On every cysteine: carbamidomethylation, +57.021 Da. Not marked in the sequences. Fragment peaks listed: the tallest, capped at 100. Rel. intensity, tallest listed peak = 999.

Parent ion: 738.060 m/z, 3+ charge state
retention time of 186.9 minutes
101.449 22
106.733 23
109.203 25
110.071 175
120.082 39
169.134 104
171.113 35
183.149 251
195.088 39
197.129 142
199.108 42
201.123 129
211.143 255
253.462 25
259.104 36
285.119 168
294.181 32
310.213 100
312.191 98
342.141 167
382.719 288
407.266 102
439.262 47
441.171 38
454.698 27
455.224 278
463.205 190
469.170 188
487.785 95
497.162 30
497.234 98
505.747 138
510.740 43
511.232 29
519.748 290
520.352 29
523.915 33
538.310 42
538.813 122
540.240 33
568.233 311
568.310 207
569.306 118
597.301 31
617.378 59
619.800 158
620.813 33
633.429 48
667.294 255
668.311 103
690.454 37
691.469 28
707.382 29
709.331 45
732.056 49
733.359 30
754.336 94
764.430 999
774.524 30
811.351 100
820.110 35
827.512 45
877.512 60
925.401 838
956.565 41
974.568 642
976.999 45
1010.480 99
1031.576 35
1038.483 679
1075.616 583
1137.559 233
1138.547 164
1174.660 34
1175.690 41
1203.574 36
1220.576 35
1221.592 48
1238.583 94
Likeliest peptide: TDDHVVSGNLVTPLPVILGHE (99%)
Modified residues: none
Calculated mass: 2211.1535 Da
Protein's organism: Homo sapiens
Measured neutral mass: 2211.158 Da
Order not fixed by the main ion series: T1-H4, P15-V16, H20-E21
Assigned peaks:
* 110.07 = immonium H
* 169.13 = internal PV-CO
* 171.11 = internal LG
* 183.15 = internal PL-CO
* 195.09 = internal GH
* 197.13 = internal PV
* 199.11 = internal TP
* 201.12 = internal VT
* 211.14 = internal PL
* 259.10 = internal SGN
* 285.12 = y2+
* 294.18 = internal TPL-H2O
* 310.21 = internal LPV
* 312.19 = internal TPL
* 342.14 = y3+
* 382.72 = y7++
* 407.27 = internal PLPV
* 439.26 = y8++
* 441.17 = a4+
* 454.70 = b9-NH3++
* 455.22 = y4+
* 463.21 = b9++
* 469.17 = b4+
* 487.79 = y9++
* 510.74 = b10-H2O++
* 511.23 = b10-NH3++
* 519.75 = b10++
* 520.35 = internal PLPVI
* 538.31 = y10++
* 540.24 = a5+
* 568.23 = b5+
* 568.31 = y5+
* 617.38 = internal PVILGH
* 619.80 = b12++
* 633.43 = internal PLPVIL
* 667.29 = b6+
* 732.06 = prec-H2O+++
* 754.34 = b7+
* 764.43 = y7+
* 811.35 = b8+
* 877.51 = y8+
* 925.40 = b9+
* 956.57 = y9-H2O+
* 974.57 = y9+
* 1038.48 = b10+
* 1075.62 = y10+
* 1137.56 = b11+
* 1174.66 = y11+
* 1220.58 = b12-H2O+
* 1221.59 = b12-NH3+
* 1238.58 = b12+

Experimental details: Sample organism: Homo sapiens. Sample conditions: method: Q Exactive, LC-MS/MS. MS2 fragmentation method: HCD.